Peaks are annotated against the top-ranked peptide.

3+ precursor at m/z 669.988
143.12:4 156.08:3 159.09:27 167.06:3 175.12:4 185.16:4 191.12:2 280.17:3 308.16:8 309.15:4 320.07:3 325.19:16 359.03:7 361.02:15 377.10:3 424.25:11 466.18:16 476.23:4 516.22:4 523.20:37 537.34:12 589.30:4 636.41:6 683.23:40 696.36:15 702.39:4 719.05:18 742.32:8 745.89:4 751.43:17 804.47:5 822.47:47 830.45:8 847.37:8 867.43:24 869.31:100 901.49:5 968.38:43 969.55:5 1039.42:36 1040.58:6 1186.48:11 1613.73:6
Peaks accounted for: y3 +PC(cys)K at 466.18; y4 +G at 523.20; y5 +C(cam) at 683.23; y6 +W at 869.31; y7 +V at 968.38; y8 +A at 1039.42; y9 +F at 1186.48; b3 +NPI at 325.19; b4 +V at 424.25; b5 +I at 537.34; b6 +V at 636.41; b7 +D at 751.43; b8 +A at 822.47; b9 +F at 969.55; b10 +A at 1040.58; b3-NH3 at 308.16; b8-H2O at 804.47; internal-PC(cys) at 320.07; internal-GPC(cys) at 377.10; imm W at 159.09
Ranking:
#1 NPIVIVDAFAVWC(cam)GPC(cys)K (fairly confident, 90%)
PTMs: carbamidomethylation on C13 and cysteinylation on C16 | Elemental formula: C90H138N22O24S3 | Backbone bonds with an ion: 12 of 16 | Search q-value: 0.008 | From protein: Thioredoxin domain-containing protein (SMACR_04684, A0A8S8ZNI7) | Position in protein: 56-72 | Protein's organism: Sordaria macrospora | Residues the ladder does not order: N1-I3, P15-K17

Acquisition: The sample originates from Sordaria macrospora. Sample conditions: strain: R19027 (wild type); genotype: wild type; genome: PRJNA391581; material: mycelium; time: 7 days; medium: BMM liquid medium; method: trypsin digestion, pH 8. The proteins had been digested by trypsin.